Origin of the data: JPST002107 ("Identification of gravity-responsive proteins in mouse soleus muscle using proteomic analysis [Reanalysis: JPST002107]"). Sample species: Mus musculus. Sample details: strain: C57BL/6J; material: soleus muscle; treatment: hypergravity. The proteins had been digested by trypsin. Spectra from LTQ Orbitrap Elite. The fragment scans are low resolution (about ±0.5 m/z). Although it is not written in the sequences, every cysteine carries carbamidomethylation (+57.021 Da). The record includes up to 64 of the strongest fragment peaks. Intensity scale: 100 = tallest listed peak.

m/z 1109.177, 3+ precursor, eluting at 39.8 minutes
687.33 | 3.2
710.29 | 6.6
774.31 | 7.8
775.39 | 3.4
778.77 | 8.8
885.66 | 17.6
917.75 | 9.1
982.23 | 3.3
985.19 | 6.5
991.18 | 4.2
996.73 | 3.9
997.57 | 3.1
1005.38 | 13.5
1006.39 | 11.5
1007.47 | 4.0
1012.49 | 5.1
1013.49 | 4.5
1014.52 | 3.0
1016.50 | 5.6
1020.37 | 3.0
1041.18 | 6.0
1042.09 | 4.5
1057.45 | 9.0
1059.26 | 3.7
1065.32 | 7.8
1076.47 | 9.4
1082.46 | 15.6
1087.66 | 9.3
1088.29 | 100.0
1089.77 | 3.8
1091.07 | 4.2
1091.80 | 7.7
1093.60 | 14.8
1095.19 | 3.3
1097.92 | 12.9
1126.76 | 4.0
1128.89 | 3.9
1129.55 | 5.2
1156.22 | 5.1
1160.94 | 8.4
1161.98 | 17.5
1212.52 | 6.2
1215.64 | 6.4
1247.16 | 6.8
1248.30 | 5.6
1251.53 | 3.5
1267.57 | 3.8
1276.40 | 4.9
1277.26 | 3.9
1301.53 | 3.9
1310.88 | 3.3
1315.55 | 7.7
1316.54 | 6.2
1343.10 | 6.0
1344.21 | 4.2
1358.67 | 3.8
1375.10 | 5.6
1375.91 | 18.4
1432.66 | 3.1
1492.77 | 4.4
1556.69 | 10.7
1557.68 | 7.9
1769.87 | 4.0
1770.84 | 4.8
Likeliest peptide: GFSGLDGAKGDAGPAGPKGEPGSP(+15.99)GENGAP(+15.99)GQM(+15.99)GPR (0.20) / GFSGLDGAKGDAGPAGPKGEPGSP(+15.99)GENGAP(+15.99)GQMGP(+15.99)R (0.10)
The peaks do not settle the modification site.
Precursor neutral mass: 3324.509 Da
Fragment matches (top candidate): 687.33 -> b8-H2O, 774.31 -> y7, 775.39 -> y7 13C, 778.77 -> y16++, 885.66 -> b20++, 1005.38 -> b11, 1016.50 -> y10, 1076.47 -> b12, 1082.46 -> b25-NH3++ or b25-H2O++, 1088.29 -> y23-H2O++, 1091.07 -> b25++, 1160.94 -> y25++, 1247.16 -> y27++, 1301.53 -> b15, 1315.55 -> y13, 1316.54 -> y13 13C, 1358.67 -> b16, 1375.10 -> y30++, 1432.66 -> y31++, 1556.69 -> y16, 1557.68 -> y16 13C, 1769.87 -> b20, 1770.84 -> b20 13C